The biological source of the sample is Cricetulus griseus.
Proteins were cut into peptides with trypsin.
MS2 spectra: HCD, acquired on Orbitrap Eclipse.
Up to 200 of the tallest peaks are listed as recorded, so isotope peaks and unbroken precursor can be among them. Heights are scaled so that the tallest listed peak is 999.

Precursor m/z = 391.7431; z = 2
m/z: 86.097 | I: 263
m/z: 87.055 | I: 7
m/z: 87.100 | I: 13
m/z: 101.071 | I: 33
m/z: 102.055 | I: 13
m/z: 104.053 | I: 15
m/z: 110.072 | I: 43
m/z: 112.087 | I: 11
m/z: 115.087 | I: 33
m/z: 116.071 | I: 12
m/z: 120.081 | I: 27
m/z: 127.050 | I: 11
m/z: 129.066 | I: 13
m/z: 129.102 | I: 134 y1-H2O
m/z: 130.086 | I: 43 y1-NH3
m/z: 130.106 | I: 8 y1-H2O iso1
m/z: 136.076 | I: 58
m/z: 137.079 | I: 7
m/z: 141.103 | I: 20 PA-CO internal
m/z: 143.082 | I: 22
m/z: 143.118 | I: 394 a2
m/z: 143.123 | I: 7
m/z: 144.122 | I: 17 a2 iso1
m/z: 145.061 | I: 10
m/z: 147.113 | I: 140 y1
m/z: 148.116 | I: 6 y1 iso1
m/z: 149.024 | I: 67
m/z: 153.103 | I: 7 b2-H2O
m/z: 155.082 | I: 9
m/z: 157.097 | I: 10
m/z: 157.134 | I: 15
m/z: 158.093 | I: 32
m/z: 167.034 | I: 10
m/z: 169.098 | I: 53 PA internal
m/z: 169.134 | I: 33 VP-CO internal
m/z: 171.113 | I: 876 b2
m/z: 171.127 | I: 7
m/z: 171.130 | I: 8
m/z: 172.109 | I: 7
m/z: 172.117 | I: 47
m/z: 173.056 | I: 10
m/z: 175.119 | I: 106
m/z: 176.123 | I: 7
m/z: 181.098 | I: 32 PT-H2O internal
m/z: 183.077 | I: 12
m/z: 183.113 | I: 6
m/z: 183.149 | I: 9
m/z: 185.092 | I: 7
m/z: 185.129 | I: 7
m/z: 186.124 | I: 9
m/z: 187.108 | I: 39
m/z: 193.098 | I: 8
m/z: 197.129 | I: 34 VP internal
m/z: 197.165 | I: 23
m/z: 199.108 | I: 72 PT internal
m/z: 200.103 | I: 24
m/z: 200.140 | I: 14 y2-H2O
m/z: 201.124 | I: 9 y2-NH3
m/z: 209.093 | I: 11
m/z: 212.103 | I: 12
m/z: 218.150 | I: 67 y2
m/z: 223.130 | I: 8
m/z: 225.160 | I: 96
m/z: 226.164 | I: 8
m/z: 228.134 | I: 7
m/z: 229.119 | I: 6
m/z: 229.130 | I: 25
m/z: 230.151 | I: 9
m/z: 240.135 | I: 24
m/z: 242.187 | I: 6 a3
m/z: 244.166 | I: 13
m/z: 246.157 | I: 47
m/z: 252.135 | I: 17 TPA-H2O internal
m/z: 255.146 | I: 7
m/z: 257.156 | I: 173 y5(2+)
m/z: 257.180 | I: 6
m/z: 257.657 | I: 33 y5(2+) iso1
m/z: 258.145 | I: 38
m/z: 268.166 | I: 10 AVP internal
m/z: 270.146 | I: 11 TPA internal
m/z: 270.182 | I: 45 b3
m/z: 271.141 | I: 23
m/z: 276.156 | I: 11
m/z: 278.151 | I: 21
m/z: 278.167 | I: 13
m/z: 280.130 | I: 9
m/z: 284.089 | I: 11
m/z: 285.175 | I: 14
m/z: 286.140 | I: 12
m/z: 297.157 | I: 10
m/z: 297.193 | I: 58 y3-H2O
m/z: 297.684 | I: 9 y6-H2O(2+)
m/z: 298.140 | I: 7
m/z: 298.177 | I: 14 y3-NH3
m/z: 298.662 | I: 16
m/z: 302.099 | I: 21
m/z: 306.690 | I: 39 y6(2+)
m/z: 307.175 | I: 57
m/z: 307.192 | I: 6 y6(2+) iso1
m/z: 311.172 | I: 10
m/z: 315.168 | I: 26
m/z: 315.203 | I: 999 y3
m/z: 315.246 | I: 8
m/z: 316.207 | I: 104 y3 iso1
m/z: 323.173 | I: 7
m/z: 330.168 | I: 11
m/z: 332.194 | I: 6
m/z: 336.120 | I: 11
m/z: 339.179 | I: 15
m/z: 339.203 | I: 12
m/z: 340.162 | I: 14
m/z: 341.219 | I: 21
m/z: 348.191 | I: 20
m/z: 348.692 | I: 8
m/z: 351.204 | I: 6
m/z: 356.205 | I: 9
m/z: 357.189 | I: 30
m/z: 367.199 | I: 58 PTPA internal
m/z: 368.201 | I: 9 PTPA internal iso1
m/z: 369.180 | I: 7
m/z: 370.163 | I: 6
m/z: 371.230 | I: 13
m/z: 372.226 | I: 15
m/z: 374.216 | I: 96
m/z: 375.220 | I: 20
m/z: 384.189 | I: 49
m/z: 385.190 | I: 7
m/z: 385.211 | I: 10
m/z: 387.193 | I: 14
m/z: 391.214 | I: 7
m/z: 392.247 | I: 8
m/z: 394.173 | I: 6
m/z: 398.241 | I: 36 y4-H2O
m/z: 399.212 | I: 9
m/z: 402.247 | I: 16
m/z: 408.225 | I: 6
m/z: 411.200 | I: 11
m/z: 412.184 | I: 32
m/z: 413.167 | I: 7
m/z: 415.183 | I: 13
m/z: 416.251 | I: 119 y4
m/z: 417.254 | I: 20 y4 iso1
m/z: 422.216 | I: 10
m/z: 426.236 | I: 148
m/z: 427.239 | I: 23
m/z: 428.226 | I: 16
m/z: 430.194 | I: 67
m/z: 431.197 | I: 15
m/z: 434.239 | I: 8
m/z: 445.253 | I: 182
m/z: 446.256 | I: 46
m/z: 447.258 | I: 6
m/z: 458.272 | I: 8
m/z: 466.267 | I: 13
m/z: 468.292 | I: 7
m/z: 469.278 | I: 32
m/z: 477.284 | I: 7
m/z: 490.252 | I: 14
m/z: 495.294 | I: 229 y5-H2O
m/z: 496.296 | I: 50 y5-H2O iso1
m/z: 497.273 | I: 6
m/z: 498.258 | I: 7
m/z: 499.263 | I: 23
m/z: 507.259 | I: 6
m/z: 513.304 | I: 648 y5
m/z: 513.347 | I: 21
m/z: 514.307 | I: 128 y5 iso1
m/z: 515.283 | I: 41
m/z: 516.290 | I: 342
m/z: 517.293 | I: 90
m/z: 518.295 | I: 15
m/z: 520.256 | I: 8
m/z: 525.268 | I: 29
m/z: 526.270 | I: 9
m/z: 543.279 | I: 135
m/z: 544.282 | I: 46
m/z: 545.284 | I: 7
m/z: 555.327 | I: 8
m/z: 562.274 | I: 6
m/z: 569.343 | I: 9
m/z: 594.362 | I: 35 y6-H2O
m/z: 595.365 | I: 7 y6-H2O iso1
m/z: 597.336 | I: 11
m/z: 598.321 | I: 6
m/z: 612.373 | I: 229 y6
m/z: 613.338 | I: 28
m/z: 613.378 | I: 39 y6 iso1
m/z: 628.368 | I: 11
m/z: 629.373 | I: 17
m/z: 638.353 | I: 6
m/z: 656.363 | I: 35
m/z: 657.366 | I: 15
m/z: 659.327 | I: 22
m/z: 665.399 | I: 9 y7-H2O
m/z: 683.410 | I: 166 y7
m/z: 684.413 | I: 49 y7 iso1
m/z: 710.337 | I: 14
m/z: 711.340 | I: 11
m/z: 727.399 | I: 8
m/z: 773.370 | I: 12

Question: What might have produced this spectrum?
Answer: {"VAVPTPAK": "99%"}
Looks chimeric with: KEGDLLAAQAR [z=3] - y1 (175.119); y2 (246.157); b2 (258.145); b3 (315.168); y3 (374.216); b4 (430.194); y4 (445.253); y5 (516.290); b5 (543.279); y6 (629.373); b6 (656.363); b7 (727.399)